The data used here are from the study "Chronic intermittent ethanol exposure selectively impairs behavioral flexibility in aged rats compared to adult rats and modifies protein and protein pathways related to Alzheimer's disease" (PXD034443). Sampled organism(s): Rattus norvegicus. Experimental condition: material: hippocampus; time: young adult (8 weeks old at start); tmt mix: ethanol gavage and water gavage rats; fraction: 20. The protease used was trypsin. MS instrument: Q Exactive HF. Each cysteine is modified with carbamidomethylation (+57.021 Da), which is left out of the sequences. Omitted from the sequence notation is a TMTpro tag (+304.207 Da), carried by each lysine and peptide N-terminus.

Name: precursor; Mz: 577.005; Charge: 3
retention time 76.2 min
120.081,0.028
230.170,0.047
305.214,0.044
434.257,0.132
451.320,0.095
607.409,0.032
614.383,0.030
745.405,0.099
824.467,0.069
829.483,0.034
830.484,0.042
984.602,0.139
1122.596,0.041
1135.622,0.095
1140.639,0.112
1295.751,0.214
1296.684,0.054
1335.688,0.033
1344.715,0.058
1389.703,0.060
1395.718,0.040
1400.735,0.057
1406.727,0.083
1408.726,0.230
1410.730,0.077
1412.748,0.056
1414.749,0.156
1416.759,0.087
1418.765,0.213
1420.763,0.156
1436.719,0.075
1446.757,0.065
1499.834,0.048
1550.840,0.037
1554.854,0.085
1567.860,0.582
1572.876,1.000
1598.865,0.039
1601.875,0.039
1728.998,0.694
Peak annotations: 451.32 y1, 607.41 y3, 984.60 y6, 1295.75 y9, 434.26 b1, 745.41 b4, 1122.60 b7, 1729.00 precursor, 305.21 whole tag
Interpretation: EPVDIIEGVK with a sodium ion in place of a proton (+21.982 Da); the site is not settled [speculative, 30%]; alternatively none of these [fair, 70%]
Observed mass: 1727.993 Da